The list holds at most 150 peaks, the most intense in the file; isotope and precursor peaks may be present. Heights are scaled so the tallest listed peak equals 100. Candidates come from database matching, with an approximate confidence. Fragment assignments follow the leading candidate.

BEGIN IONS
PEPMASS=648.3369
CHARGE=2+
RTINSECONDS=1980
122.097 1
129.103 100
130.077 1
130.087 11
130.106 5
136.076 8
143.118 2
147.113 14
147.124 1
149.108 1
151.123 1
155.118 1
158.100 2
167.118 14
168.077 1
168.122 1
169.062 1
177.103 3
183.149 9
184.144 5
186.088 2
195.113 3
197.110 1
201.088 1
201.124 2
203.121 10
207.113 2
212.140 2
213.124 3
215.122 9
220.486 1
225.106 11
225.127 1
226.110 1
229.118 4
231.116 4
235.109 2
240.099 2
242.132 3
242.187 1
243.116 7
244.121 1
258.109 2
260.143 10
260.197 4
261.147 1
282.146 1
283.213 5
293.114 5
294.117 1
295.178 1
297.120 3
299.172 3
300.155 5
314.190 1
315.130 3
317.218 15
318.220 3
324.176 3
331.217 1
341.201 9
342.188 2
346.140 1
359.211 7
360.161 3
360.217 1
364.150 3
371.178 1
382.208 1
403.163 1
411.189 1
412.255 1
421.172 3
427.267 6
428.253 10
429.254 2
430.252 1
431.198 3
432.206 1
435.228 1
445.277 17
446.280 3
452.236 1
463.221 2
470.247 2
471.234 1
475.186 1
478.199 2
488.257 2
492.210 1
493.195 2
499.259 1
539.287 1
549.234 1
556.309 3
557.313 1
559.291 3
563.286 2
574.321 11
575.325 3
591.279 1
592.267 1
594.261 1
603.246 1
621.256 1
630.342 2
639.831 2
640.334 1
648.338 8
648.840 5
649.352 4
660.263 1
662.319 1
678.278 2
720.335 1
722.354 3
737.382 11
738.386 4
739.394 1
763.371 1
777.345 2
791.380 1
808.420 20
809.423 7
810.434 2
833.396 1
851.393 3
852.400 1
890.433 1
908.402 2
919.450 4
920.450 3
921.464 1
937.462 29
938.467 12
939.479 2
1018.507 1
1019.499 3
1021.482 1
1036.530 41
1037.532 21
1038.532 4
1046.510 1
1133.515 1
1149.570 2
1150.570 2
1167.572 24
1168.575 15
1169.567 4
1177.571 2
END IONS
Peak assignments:
ion	m/z
y1+	147.113
y2+	260.197
y3+	317.218
y4+	445.277
y5+	574.321
y6+	737.382
y7+	808.420
y8+	937.462
y9+	1036.530
y10+	1167.572
b2+	260.143
b3+	359.211
b4+	488.257
b5+	559.291
b6+	722.354
b7+	851.393
b10+	1149.570
y1-H2O+	129.103
y1-NH3+	130.087
y2-H2O+	242.187
y4-H2O+	427.267
y4-NH3+	428.253
y5-H2O+	556.309
y8-H2O+	919.450
y9-NH3+	1019.499
b2-H2O+	242.132
b2-NH3+	243.116
b3-H2O+	341.201
b3-NH3+	342.188
b4-H2O+	470.247
a3+	331.217
prec++	648.338
int(QG)	186.088
int(EA)	201.088
int(VE-CO)	201.124
int(MV-CO)	203.121
int(AY-CO)	207.113
int(VE)	229.118
int(MV)	231.116
int(AY)	235.109
int(EQ-H2O)	240.099
int(EQ)	258.109
int(VEA-H2O)	282.146
int(YE)	293.114
int(EQG-H2O)	297.120
int(QGL)	299.172
int(VEA)	300.155
int(EQG)	315.130
int(EAY-H2O)	346.140
int(MVE)	360.161
int(EAY)	364.150
int(YEQ-H2O)	403.163
int(YEQ)	421.172
int(MVEA)	431.198
int(VEAY)	463.221
int(AYEQ)	492.210
int(EAYE)	493.195
immonium Y	136.076
y1-H2O+ isotope	130.106
b2-NH3+ isotope	244.121
b2+ isotope	261.147
int(YE) isotope	294.117
y3+ isotope	318.220
b3+ isotope	360.217
y4-NH3+ isotope	429.254
y4+ isotope	446.280
y5-H2O+ isotope	557.313
y5+ isotope	575.325
prec++ isotope	648.840
y6+ isotope	738.386
y6+ 2nd isotope	739.394
y7+ isotope	809.423
y7+ 2nd isotope	810.434
b7+ isotope	852.400
y8-H2O+ isotope	920.450
y8+ isotope	938.467
y9+ isotope	1037.532
y9+ 2nd isotope	1038.532
b10+ isotope	1150.570
y10+ isotope	1168.575
Peptide: KMVEAYEQGLK (prob. 99%)
Modifications: none
Chemical formula: C57H94N14O18S
Calculated monoisotopic mass: 1294.6591 Da
Share of listed intensity explained: 80%
Cleavages seen: 10 of 10
Order taken from the database: none

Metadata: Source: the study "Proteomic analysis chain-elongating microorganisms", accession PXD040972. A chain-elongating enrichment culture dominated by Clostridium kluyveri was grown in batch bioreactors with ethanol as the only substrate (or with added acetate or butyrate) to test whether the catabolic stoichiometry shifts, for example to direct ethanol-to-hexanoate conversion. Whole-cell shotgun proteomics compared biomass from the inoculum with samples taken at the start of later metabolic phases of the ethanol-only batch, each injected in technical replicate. Recorded for this sample: organism: Clostridium kluyveri-dominated enrichment culture; material: cell pellet; medium: mineral medium. Proteolytic enzyme: trypsin. Fragmentation: HCD; instrument: Q Exactive.